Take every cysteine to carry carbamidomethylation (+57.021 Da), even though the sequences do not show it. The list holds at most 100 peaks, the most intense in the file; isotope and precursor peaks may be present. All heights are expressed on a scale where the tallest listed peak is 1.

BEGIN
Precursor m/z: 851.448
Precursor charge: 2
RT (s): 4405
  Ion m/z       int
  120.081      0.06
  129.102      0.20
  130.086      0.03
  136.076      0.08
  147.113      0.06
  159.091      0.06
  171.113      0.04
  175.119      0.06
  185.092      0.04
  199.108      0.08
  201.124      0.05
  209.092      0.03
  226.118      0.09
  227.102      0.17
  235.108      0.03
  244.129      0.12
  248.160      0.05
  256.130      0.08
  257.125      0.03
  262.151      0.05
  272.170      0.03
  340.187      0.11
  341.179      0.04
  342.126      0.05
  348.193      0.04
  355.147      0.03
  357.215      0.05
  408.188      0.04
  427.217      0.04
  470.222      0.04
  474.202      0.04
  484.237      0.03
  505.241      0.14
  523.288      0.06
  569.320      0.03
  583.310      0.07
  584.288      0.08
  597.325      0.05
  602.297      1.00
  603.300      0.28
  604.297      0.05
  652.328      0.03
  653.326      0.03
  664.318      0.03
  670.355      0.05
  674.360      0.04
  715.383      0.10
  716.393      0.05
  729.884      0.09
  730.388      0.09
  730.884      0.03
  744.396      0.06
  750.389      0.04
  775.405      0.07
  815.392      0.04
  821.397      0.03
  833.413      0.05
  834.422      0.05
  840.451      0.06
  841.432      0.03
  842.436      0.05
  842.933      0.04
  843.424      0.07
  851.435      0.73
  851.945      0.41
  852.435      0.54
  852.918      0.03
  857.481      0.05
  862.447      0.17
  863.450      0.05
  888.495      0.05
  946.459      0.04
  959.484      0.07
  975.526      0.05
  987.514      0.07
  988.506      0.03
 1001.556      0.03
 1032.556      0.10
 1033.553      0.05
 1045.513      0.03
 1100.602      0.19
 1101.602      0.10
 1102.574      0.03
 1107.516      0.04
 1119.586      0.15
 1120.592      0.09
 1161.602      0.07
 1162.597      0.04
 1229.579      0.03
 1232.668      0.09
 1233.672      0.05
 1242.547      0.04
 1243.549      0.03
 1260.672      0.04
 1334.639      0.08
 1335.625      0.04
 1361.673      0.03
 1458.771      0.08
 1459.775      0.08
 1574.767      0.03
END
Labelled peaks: immonium F 120.081, y1-H2O 129.102, y1-NH3 130.086, y1 147.113, internal GI 171.113, internal LS 201.124, b2-H2O 226.118, b2-NH3 227.102, b2 244.129, y2 248.160, internal PEL 340.187, b3 341.179, y3 408.188, internal PELS 427.217, b4 470.222, internal PELSG 484.237, y4 505.241, b5 583.310, y5-H2O 584.288, internal PELSGI 597.325, y5 602.297, y5 M+1 603.300, b6-H2O 652.328, y6 715.383, y13(2+) 729.884, y13(2+) M+1 730.388, y13(2+) M+2 730.884, b8 840.451, prec-H2O(2+) 842.436, prec-H2O(2+) M+1 842.933, y7 862.447, y7 M+1 863.450, y8 975.526, b9 987.514, y9 1032.556, y9 M+1 1033.553, b10 1100.602, b10 M+1 1101.602, y10-NH3 1102.574, y10 1119.586, y10 M+1 1120.592, y11 1232.668, y11 M+1 1233.672, y13 1458.771, y13 M+1 1459.775
Likeliest peptide: KDPELSGIFLPPCTK - almost certain, 99%
Modified residues: only the fixed ones; Intensity explained: 54%; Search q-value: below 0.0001; Organism: Mus musculus; Measured neutral mass: 1700.881 Da

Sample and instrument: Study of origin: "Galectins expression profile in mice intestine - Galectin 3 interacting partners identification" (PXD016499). The sample comes from Mus musculus. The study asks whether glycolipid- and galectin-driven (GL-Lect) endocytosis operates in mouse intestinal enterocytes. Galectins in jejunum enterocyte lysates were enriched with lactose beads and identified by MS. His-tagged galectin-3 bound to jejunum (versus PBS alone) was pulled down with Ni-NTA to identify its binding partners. Conditions of this sample: strain: C57BL/6; material: jejunum enterocytes. Proteolytic enzyme: trypsin. Peptide fragmentation: HCD.